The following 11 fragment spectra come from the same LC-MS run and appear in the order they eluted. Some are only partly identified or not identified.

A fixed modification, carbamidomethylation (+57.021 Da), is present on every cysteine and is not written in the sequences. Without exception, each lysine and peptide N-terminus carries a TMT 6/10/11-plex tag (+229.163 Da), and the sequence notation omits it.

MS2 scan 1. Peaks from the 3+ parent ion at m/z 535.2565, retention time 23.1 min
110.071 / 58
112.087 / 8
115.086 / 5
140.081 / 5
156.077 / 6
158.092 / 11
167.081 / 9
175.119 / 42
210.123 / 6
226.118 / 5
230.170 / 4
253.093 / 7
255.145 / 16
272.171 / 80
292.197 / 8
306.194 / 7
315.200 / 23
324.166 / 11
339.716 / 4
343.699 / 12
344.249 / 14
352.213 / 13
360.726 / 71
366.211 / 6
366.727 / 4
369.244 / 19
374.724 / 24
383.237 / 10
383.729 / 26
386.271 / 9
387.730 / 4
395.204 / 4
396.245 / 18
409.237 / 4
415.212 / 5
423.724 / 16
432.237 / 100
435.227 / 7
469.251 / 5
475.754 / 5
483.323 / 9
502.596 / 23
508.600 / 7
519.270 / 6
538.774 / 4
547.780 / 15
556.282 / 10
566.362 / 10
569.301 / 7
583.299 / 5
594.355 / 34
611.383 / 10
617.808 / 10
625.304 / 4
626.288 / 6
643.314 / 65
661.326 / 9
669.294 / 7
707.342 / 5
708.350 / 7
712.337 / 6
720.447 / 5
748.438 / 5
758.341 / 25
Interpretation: RPQHN(+0.98)S(+79.97)SGASPR (0.70)
Fragment ions:
110.07: immonium H
112.09: immonium R-NH3
158.09: y1-NH3+
175.12: y1+
226.12: internal PQ
230.17: cleaved tag
253.09: internal HN(+0.98)
255.15: y2-NH3+
272.17: y2+
306.19: b3++
366.21: b4-NH3++
374.72: b4++
386.27: b1+
423.72: b5-NH3++
432.24: b5++
469.25: y5-H2O+
483.32: b2+
502.60: p-H3PO4+++
538.77: b8-H3PO4++
556.28: y6-H2O+
594.36: b3-NH3+
611.38: b3+
617.81: b10-H3PO4++
643.31: y7-H3PO4+
720.45: a4+
748.44: b4+
758.34: y8-H3PO4+

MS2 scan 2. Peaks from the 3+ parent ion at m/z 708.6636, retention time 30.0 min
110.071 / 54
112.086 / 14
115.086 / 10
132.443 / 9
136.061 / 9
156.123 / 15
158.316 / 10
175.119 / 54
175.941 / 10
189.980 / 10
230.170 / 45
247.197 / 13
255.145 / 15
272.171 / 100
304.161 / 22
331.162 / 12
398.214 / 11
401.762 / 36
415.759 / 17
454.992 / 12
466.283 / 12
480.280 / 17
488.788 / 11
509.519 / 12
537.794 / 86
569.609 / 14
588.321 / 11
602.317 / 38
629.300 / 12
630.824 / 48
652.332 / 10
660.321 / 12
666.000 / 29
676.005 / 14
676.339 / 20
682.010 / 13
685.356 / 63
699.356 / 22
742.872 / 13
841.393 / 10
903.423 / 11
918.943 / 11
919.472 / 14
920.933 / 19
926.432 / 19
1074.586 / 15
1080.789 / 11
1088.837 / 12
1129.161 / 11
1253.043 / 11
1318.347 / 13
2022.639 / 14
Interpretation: KNEEDEGHSNSS(+79.97)PR (0.90); or KNEEDEGHSNS(+79.97)SPR (0.05)
Same sequence; the site is what is uncertain.
Modified residues: phosphorylation on S12
Elemental formula: C77[13C]8H137N24[15N]2O35P
Protein's organism: Homo sapiens
Fragment ions for the first candidate:
110.07: immonium H
112.09: immonium R-NH3
175.12: y1+
230.17: cleaved tag
255.15: y2-NH3+
272.17: y2+
415.76: b3++
480.28: b4++
537.79: b5++
602.32: b6++
629.30: y6-H3PO4+
630.82: b7++
676.01: p-H3PO4+++
676.34: p-H3PO4+++ M+1
699.36: b8++
742.87: b9++
1074.59: b5+

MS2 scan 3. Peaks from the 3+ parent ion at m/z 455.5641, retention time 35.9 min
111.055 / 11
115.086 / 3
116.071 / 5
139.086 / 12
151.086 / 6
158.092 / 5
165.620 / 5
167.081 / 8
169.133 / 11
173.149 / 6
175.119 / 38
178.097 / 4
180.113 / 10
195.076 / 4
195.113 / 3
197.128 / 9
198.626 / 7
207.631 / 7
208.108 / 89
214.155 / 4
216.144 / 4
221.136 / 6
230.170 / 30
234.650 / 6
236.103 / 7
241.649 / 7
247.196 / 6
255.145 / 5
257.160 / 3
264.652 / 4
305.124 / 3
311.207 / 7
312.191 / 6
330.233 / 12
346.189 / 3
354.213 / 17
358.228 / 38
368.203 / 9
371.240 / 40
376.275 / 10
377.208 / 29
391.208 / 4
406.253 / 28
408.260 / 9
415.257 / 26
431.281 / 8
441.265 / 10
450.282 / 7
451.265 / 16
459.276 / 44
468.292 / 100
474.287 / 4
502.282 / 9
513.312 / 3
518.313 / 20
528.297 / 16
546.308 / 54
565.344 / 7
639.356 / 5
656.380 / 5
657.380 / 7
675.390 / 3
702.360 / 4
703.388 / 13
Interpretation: QTSSS(+79.97)PPPVR (0.80); or QTSS(+79.97)SPPPVR (0.10)
Same sequence; the site is what is uncertain.
Protein's organism: Homo sapiens
Fragment ions for the first candidate:
158.09: y1-NH3+
169.13: internal PV-CO
175.12: y1+
195.11: internal PP
197.13: internal PV
230.17: cleaved tag
234.65: y4++
257.16: y2-NH3+
330.23: a1+
354.21: y3-NH3+
358.23: b1+
371.24: y3+
431.28: a2+
441.27: b2-H2O+
450.28: y4-H2O+
451.27: y4-NH3+
459.28: b2+
468.29: y4+
518.31: a3+
528.30: b3-H2O+
546.31: b3+
565.34: y5+
702.36: b5-H3PO4+

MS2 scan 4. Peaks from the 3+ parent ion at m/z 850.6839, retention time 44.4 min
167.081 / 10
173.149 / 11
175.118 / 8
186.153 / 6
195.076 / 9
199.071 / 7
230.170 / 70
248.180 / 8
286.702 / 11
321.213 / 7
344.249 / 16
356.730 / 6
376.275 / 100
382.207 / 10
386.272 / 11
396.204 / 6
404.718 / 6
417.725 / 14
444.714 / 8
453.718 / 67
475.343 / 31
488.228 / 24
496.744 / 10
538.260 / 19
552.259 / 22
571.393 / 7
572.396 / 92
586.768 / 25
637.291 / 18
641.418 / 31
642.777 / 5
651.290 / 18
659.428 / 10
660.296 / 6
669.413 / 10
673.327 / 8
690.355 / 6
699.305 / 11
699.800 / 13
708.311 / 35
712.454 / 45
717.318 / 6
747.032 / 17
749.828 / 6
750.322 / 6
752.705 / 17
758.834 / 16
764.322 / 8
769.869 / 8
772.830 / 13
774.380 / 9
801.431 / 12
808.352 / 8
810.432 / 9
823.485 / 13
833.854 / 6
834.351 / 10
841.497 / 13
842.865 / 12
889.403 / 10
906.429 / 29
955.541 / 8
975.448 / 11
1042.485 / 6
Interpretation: RSCGTDS(+79.97)QS(+79.97)ENEAS(+79.97)PVK (0.99)
Modified residues: phosphorylation on S7, phosphorylation on S9 and phosphorylation on S14
Elemental formula: C87[13C]8H161N26[15N]2O45P3S
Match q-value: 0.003
Protein's organism: Homo sapiens
Fragment ions:
230.17: cleaved tag
286.70: y3++
321.21: y4-H3PO4++
356.73: y5-H3PO4++
376.28: y1+
386.27: b1+
396.20: b5++
444.71: b6-H2O++
453.72: b6++
475.34: y2+
488.23: b7-H3PO4++
552.26: b8-H3PO4++
572.40: y3+
641.42: y4-H3PO4+
673.33: b4-NH3+
690.36: b4+
712.45: y5-H3PO4+
774.38: b5-NH3+
810.43: y5+
841.50: y6-H3PO4+
889.40: b6-NH3+
906.43: b6+
955.54: y7-H3PO4+
975.45: b7-H3PO4+

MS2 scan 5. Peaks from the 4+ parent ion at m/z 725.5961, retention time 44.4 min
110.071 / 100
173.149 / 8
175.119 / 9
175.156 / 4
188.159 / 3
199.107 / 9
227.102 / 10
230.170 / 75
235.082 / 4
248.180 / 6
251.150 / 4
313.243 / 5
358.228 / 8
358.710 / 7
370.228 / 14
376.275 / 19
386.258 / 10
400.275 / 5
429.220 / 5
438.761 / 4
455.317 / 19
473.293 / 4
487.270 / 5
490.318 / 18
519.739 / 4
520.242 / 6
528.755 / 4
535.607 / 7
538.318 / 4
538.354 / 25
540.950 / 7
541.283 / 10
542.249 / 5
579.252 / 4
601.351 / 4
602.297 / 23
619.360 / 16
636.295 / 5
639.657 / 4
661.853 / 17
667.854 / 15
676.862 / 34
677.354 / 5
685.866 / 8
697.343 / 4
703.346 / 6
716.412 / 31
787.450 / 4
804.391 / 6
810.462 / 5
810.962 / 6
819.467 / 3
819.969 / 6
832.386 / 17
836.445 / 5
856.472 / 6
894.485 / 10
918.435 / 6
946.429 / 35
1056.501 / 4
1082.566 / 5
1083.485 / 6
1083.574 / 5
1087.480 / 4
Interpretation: QEDTENHPKT(+79.97)PES(+79.97)APENK at M+1 (0.99)
Modified residues: phosphorylation on T10 and phosphorylation on S13
Elemental formula: C108[13C]12H193N28[15N]3O47P2
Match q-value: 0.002
Protein's organism: Homo sapiens
Fragment ions:
110.07: immonium H
199.11: internal PE-CO
227.10: internal PE
230.17: cleaved tag
358.23: b1+
358.71: y4++
376.28: y1+
455.32: internal PK
473.29: y2-NH3+
487.27: b2+
490.32: y2+
542.25: b7++
601.35: y3-H2O+
602.30: b3+
619.36: y3+
703.35: b4+
716.41: y4+
787.45: y5+
804.39: a5+
832.39: b5+
856.47: y6-H3PO4+
918.44: a6+
946.43: b6+
1082.57: y8-H3PO4+
1083.49: b7+
1083.57: y8-H3PO4+ M+1

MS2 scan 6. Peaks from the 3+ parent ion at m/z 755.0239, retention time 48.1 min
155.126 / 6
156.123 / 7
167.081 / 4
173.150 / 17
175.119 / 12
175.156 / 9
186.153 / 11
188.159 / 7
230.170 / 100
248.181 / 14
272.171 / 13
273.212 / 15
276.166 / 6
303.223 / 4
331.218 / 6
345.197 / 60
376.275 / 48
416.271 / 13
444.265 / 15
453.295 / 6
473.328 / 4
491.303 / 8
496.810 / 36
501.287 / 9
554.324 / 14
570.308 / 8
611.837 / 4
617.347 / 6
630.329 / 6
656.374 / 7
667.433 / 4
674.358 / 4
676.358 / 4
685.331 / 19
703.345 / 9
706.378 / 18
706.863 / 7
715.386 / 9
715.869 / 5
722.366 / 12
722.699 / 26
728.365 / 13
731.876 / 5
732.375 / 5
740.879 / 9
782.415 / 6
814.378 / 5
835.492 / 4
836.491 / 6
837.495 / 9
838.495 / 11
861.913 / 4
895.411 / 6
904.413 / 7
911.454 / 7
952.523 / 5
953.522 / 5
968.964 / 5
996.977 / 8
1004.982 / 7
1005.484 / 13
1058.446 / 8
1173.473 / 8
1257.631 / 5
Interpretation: DVGS(+79.97)DEEDDSGKDK (0.99)
Modified residues: phosphorylation on S4
Elemental formula: C81[13C]12H151N19[15N]3O40P
Fragment ions:
230.17: cleaved tag
345.20: b1+
376.28: y1+
416.27: a2+
444.27: b2+
453.30: y4++
491.30: y2+
496.81: y5++
501.29: b3+
554.32: y6++
570.31: b4-H3PO4+
611.84: y7++
617.35: internal DSGK
676.36: y8++
685.33: b5-H3PO4+
722.37: p-H3PO4+++
722.70: p-H3PO4+++ M+1
731.88: y9-H2O++
732.38: y9-H2O++ M+1
740.88: y9++
814.38: b6-H3PO4+
895.41: b13-H3PO4++
1058.45: b8-H3PO4+
1173.47: b9-H3PO4+

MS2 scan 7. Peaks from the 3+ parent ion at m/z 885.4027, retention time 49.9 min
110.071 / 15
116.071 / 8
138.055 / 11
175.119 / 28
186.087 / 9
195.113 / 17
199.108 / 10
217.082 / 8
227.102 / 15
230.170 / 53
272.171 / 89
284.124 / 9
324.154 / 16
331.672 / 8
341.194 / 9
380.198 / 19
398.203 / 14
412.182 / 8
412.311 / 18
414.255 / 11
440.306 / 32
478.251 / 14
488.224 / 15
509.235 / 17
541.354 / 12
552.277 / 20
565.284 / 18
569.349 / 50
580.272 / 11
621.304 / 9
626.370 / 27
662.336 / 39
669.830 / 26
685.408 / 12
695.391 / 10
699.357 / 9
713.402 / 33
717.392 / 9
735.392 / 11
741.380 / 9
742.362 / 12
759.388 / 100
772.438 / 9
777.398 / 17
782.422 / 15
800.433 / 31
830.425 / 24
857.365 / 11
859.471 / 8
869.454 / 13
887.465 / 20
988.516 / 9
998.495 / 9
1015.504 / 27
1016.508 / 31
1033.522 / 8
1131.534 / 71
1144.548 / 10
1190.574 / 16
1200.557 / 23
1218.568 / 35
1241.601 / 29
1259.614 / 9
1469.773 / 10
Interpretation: PLEGSSSEDSPPEGQAPPSHS(+79.97)PR (0.99)
Modified residues: phosphorylation on S21
Elemental formula: C105[13C]4H170N30[15N]O44P
Protein's organism: Homo sapiens
Fragment ions:
110.07: immonium H
175.12: y1+
186.09: internal GQ
195.11: internal PP
199.11: internal PE-CO
217.08: internal SE
227.10: internal PE
230.17: cleaved tag
272.17: y2+
284.12: internal PEG
324.15: internal PPE
331.67: y6-H3PO4++
341.19: y3-H3PO4+
380.20: y7-H3PO4++
412.18: internal PEGQ
412.31: a2+
440.31: b2+
478.25: y4-H3PO4+
509.24: internal PPEGQ
541.35: a3+
565.28: y5-H3PO4+
569.35: b3+
580.27: internal PPEGQA
621.30: y12-H3PO4++
626.37: b4+
662.34: y6-H3PO4+
669.83: y13-H3PO4++
685.41: a5+
695.39: b5-H2O+
713.40: b5+
759.39: y7-H3PO4+
772.44: a6+
782.42: b6-H2O+
800.43: b6+
830.43: y8-H3PO4+
857.37: y7+
859.47: a7+
869.45: b7-H2O+
887.47: b7+
988.52: a8+
998.50: b8-H2O+
1015.50: y10-H3PO4+
1016.51: b8+
1131.53: b9+
1144.55: y11-H3PO4+
1190.57: a10+
1200.56: b10-H2O+
1218.57: b10+
1241.60: y12-H3PO4+

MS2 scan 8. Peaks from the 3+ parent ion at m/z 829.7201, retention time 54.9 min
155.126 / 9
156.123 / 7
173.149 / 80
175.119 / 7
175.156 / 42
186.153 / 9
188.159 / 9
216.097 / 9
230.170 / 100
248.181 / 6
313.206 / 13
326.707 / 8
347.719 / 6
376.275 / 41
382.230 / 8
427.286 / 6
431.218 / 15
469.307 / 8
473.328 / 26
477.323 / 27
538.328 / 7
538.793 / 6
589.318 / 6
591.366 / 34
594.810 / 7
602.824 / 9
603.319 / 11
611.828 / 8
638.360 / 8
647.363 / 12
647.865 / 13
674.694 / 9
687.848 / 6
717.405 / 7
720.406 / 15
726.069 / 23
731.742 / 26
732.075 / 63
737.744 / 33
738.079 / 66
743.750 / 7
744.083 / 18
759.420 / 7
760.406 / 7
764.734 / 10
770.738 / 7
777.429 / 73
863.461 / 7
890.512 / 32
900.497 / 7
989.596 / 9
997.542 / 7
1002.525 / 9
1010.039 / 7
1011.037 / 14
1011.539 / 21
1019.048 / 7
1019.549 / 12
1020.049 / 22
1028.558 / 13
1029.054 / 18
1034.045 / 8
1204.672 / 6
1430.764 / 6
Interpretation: T(+79.97)RS(+79.97)RS(+79.97)PESQVIGENTK (0.55); or T(+79.97)RSRS(+79.97)PES(+79.97)QVIGENTK (0.05)
Same sequence; the site is what is uncertain.
Fragment ions for the first candidate:
230.17: cleaved tag
376.28: y1+
469.31: b2-H3PO4+
477.32: y2+
591.37: y3+
720.41: y4+
759.42: y5-H2O+
760.41: y5-NH3+
777.43: y5+
890.51: y6+
1204.67: y9+
1430.76: y11+

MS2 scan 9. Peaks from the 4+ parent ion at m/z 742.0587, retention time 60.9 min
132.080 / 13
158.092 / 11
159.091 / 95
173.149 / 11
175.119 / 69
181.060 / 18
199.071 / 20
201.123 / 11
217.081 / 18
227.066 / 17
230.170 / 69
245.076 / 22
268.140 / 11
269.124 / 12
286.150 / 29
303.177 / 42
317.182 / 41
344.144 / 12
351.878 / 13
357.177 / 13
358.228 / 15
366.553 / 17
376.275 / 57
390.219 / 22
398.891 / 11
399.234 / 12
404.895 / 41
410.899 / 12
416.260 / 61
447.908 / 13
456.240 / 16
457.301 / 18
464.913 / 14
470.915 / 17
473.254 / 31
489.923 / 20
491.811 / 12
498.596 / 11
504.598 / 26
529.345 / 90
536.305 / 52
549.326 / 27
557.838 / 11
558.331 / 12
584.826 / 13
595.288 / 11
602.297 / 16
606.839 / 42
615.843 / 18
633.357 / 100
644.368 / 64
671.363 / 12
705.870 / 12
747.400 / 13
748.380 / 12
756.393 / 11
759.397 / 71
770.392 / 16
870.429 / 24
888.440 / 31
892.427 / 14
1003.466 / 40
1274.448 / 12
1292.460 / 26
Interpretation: RKTS(+79.97)S(+79.97)DDES(+79.97)EEDEDDLLQR (0.65); or RKT(+79.97)SS(+79.97)DDES(+79.97)EEDEDDLLQR (0.20)
Same sequence; the site is what is uncertain.
Protein's organism: Homo sapiens
Fragment ions for the first candidate:
158.09: y1-NH3+
175.12: y1+
230.17: cleaved tag
286.15: y2-NH3+
303.18: y2+
344.14: internal DDL
399.23: y3-NH3+
416.26: y3+
457.30: b4-H3PO4++
529.35: y4+
644.37: y5+
759.40: y6+
870.43: y7-H2O+
888.44: y7+
1003.47: y8+

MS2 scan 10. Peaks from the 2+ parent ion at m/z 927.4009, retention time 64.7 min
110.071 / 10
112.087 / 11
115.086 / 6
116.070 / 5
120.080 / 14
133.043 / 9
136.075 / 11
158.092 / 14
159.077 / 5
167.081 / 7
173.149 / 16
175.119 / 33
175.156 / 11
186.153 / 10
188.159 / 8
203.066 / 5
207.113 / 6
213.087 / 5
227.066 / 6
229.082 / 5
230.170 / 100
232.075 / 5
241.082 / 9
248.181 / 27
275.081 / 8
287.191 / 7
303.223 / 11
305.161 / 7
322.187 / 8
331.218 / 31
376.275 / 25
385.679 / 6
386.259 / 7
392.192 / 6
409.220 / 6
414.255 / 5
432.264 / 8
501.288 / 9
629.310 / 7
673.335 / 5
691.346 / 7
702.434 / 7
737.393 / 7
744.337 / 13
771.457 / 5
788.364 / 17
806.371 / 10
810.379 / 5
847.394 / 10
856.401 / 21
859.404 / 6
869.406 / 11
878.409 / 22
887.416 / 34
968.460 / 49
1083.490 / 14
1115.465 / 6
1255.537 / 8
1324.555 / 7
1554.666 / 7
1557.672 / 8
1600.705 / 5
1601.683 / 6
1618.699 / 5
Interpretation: TTS(+79.97)GDDACNLTSFR (0.98)
Modified residues: phosphorylation on S3
Elemental formula: C69[13C]4H118N20[15N]O31PS
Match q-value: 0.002
Protein's organism: Homo sapiens
Fragment ions:
112.09: immonium R-NH3
120.08: immonium F
133.04: immonium C(cam)
158.09: y1-NH3+
175.12: y1+
230.17: cleaved tag
303.22: a1+
305.16: y2-NH3+
322.19: y2+
331.22: b1+
392.19: y3-NH3+
409.22: y3+
414.26: b2-H2O+
432.26: b2+
501.29: b3-H3PO4+
673.34: b5-H3PO4+
737.39: y6+
788.36: b6-H3PO4+
859.40: b7-H3PO4+
878.41: p-H3PO4++
968.46: y8+
1083.49: y9+
1255.54: y11+
1324.56: y12-H3PO4+

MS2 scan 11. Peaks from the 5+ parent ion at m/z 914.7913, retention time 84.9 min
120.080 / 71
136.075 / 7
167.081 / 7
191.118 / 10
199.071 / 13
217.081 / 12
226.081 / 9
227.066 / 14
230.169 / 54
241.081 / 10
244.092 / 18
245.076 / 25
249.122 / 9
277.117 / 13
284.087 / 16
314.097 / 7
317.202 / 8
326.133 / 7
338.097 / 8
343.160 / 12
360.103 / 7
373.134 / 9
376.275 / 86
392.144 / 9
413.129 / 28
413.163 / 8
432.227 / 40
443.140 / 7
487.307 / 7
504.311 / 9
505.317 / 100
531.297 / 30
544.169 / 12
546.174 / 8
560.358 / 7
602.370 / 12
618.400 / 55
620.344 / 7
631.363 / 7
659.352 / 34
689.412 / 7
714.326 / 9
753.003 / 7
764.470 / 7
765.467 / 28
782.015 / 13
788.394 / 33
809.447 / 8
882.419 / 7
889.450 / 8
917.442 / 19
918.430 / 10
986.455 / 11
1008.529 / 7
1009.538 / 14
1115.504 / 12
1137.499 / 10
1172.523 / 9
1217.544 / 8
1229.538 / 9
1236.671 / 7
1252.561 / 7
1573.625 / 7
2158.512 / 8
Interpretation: SDVQEES(+79.97)EGS(+79.97)DTDDNKDSAAFEDNEVQDEFLEK at M+1 (0.20); or SDVQEES(+79.97)EGSDTDDNKDS(+79.97)AAFEDNEVQDEFLEK at M+1 (0.20); or SDVQEES(+79.97)EGSDTDDNKDS(+79.97)AAFEDN(+0.98)EVQDEFLEK (0.15); or SDVQEES(+79.97)EGSDTDDN(+0.98)KDS(+79.97)AAFEDNEVQDEFLEK (0.15)
Fragment ions for the first candidate:
120.08: immonium F
199.07: internal DT-H2O
217.08: internal DT
226.08: internal NE-H2O
227.07: internal ED-H2O
230.17: cleaved tag
244.09: internal NE
245.08: internal ED
249.12: internal FE-CO
277.12: internal FE
317.20: b1+
343.16: internal DVQ
373.13: internal QDE
376.28: y1+
392.14: internal FED
432.23: b2+
487.31: y2-H2O+
505.32: y2+
531.30: b3+
618.40: y3+
631.36: a4+
659.35: b4+
765.47: y4+
788.39: b5+
889.45: a6+
917.44: b6+
986.46: b7-H3PO4+
1009.54: y6+
1115.50: b8-H3PO4+
1172.52: b9-H3PO4+
1236.67: y8+

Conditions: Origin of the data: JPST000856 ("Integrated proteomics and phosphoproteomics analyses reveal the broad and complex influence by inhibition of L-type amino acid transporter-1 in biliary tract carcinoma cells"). Sample organism: Homo sapiens. Sample conditions: strain: KKU-055; material: biliary tract cancer cells; extract: IMAC phosphopeptide enrichment. Enzyme used for proteolysis: trypsin. Measurements were performed with Q Exactive as the instrument.